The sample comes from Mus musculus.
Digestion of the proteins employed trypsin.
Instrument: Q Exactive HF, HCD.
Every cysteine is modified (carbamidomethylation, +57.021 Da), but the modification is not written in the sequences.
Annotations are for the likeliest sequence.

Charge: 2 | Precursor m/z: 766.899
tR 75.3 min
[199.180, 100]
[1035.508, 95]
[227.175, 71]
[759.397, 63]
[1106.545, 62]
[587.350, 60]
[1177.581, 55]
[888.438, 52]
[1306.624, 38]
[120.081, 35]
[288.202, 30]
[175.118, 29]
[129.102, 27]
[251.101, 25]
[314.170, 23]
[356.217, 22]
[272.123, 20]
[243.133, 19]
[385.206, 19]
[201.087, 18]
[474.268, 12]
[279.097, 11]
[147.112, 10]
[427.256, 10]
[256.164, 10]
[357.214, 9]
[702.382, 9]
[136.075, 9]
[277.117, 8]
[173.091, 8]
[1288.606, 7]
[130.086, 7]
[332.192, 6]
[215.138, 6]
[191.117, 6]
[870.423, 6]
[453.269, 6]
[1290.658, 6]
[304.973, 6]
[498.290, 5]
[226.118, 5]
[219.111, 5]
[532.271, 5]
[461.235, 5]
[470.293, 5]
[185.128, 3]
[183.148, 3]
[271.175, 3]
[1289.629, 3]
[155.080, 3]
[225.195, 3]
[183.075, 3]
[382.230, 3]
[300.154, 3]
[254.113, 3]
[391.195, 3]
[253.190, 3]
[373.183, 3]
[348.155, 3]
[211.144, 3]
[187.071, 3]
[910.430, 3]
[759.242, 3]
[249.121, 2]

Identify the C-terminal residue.
Residue: arginine (R).

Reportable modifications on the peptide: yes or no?
Nope.

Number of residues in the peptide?
The peptide has 14 residues.

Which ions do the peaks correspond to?
y(1) +R (175.12), y(2) +I (288.20), y(4) +GE (474.27), y(5) +L (587.35), y(6) +D (702.38), y(7) +G (759.40), y(8) +E (888.44), y(9) +F (1035.51), y(10) +A (1106.55), y(11) +A (1177.58), y(12) +E (1306.62), b(2) +LL (227.18), b(3) +E (356.22), b(4) +A (427.26), b(5) +A (498.29), y(2)-NH3 (271.18), y(8)-H2O (870.42), y(12)-H2O (1288.61), a(2) (199.18), a(5) (470.29), int EA-CO (173.09), int EA-H2O (183.08), int EG (187.07), int AF-CO (191.12), int EA (201.09), int LE-CO (215.14), int AF (219.11), int LE (243.13), int FE-CO (249.12), int EAA-H2O (254.11), int EAA (272.12), int FE (277.12), int LGE (300.15), int LEA (314.17), int AFE (348.16), int LEAA (385.21), F immonium (120.08)

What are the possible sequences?
LLEAAFEGDLGEIR
Chance of being right: 0.99
Competing matches: nothing close

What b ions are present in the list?
b2, b3, b4 and b5.

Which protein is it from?
IQ motif and ankyrin repeat domain-containing protein 1 (Iqank1, Q3TYL0), residues 139 to 152.

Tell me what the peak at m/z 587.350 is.
Peak m/z 587.350 -> y(5): the last 5 residues (LGEIR), charge 1+.

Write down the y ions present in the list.
y1, y2, y4, y5, y6, y7, y8, y9, y10, y11 and y12.